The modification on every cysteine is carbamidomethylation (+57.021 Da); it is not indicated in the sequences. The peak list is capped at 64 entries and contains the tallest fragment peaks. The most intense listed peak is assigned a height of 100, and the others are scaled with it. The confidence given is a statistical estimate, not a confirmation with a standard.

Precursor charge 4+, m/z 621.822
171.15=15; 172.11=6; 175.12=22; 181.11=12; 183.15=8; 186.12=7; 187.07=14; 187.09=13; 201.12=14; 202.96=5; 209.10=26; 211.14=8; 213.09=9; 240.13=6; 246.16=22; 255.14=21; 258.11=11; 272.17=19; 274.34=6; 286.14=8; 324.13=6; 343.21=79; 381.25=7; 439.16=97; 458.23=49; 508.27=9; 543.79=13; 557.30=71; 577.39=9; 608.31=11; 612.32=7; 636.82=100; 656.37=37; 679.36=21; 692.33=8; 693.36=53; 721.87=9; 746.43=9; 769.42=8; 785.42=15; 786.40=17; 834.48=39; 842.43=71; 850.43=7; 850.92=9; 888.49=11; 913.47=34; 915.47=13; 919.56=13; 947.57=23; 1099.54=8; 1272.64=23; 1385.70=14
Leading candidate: HADDPRPIIAEGIWAGEVVDAPR
Reliability: very strong
Other possibilities: none in contention
Modified residues: none
Molecular formula: C110H170N32O34
Monoisotopic mass: 2483.2557 Da
Intensity explained: 75%
Backbone bonds with an ion: 17 of 22
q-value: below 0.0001
Protein match: dITP/XTP pyrophosphatase (yggV, Q1LQ39)
Species: Cupriavidus metallidurans
Residues the ladder does not order: H1-A2, P5-I9
Annotated peaks:
y_1	175.12
y_2	272.17
y_3	343.21
y_3(2+)	172.11
y_4	458.23
y_5	557.30
y_6	656.37
y_7	785.42
y_8	842.43
y_9	913.47
y_10	1099.54
b_2	209.10
b_3	324.13
b_4	439.16
b_9(2+)	508.27
b_10(2+)	543.79
b_11(2+)	608.31
b_12	1272.64
b_12(2+)	636.82
b_13(2+)	693.36
b_14(2+)	786.40
b_16(2+)	850.43
y_2-NH3	255.14
a_2	181.11
int. PI-CO	183.15
int. AD	187.07
int. PI	211.14
int. DP	213.09
int. PRPII	577.39
b_16(2+)+i	850.92

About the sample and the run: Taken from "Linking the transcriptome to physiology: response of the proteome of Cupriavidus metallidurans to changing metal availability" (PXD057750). Species of origin: Cupriavidus metallidurans CH34. Experimental condition: medium: Tris-buffered mineral salt medium with sodium gluconate. enzyme=trypsin. Setup: Orbitrap Exploris 480, HCD.